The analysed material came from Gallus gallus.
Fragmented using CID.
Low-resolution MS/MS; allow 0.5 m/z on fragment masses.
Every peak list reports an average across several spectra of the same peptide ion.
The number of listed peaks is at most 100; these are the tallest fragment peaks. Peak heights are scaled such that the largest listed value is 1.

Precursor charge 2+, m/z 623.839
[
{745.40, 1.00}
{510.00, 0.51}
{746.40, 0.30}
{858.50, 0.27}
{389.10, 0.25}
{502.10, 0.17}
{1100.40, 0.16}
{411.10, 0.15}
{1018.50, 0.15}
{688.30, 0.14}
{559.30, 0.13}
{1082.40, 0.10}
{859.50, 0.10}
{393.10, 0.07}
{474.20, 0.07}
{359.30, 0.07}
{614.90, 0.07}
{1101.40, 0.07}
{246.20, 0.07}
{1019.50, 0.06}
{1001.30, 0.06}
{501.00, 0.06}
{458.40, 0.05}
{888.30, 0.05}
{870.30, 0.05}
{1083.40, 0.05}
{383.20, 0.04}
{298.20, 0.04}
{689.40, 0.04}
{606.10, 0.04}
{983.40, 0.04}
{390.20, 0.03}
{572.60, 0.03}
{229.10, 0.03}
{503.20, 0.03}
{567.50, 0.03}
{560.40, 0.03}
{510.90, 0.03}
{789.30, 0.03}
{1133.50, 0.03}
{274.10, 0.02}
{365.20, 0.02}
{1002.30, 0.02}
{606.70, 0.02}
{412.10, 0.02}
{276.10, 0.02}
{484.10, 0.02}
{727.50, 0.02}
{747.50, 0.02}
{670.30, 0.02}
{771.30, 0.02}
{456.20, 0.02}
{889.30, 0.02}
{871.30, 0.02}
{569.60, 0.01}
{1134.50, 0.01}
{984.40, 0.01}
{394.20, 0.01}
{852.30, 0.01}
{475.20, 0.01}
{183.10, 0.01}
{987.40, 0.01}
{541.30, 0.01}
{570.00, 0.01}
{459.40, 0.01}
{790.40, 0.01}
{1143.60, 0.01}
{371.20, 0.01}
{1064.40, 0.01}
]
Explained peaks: {"246.20": "y2 +VK", "359.30": "y3 +L", "458.40": "y4 +V", "745.40": "y7 +GET", "858.50": "y8 +I", "1018.50": "y9 +C[Carbamidomethyl]", "510.00": "y9^2", "1133.50": "y10 +D", "567.50": "y10^2", "389.10": "b3 +LDC[Carbamidomethyl]", "502.10": "b4 +I", "789.30": "b7 +GET", "888.30": "b8 +V", "1100.40": "b10 +LV", "727.50": "y7-H2O", "484.10": "b4-H2O", "870.30": "b8-H2O", "983.40": "b9-H2O", "1082.40": "b10-H2O", "474.20": "a4", "559.30": "y5 or b5", "688.30": "b6 or y6", "614.90": "parent-H2O^2", "390.20": "b3 13C", "459.40": "y4 13C", "503.20": "b4 13C", "746.40": "y7 13C", "790.40": "b7 13C", "859.50": "y8 13C", "871.30": "b8-H2O 13C", "889.30": "b8 13C", "984.40": "b9-H2O 13C", "1019.50": "y9 13C", "1083.40": "b10-H2O 13C", "1101.40": "b10 13C", "1134.50": "y10 13C"}
Assignment: LDC[Carbamidomethyl]IGETVLVK - almost certain
PTMs: carbamidomethylation on C3
Molecular formula: C54H95N13O18S
Calculated mass: 1245.6639 Da
Explained intensity: 81%
Bond coverage: 8 of 10
Protein's organism: Gallus gallus
Residues whose order the peaks leave open: G5-T7